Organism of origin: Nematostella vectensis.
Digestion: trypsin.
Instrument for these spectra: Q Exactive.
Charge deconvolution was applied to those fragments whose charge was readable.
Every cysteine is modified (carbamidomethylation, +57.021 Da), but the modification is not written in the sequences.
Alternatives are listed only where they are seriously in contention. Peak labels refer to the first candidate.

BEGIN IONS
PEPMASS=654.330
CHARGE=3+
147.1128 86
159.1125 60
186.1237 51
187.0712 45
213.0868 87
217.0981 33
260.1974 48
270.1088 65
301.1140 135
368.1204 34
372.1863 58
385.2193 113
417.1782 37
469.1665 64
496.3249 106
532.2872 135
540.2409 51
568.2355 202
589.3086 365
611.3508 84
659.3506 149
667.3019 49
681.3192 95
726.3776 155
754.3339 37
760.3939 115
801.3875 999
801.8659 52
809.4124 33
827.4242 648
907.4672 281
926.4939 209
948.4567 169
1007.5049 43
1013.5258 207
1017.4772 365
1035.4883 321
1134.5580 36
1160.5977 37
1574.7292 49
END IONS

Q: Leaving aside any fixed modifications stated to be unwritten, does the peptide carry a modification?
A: No, there is none to report.

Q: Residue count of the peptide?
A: Residues: 17.

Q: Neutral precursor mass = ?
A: 1959.968 Da, the result of (m/z minus 1.00728) times 3.

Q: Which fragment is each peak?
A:
m/z 147.1128: y_1 +K
m/z 260.1974: y_2 +I
m/z 496.3249: y_4 +HV
m/z 611.3508: y_5 +D
m/z 726.3776: y_6 +D
m/z 827.4242: y_7 +T
m/z 926.4939: y_8 +V
m/z 1013.5258: y_9 +S
m/z 1160.5977: y_10 +F
m/z 385.2193: b_3 +RVE
m/z 532.2872: b_4 +F
m/z 589.3086: b_5 +G
m/z 801.3875: b_7 +PD
m/z 948.4567: b_8 +F
m/z 1035.4883: b_9 +S
m/z 1134.5580: b_10 +V
m/z 801.8659: b_14^2
m/z 809.4124: y_7-H2O
m/z 1017.4772: b_9-H2O
m/z 667.3019: b_12-NH3^2
m/z 213.0868: int. PD
m/z 270.1088: int. GPD
m/z 368.1204: int. DDH
m/z 417.1782: int. FGPD
m/z 469.1665: int. TDDH

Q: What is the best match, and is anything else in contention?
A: RVEFGPDFSVTDDHVIK (very high, 99%)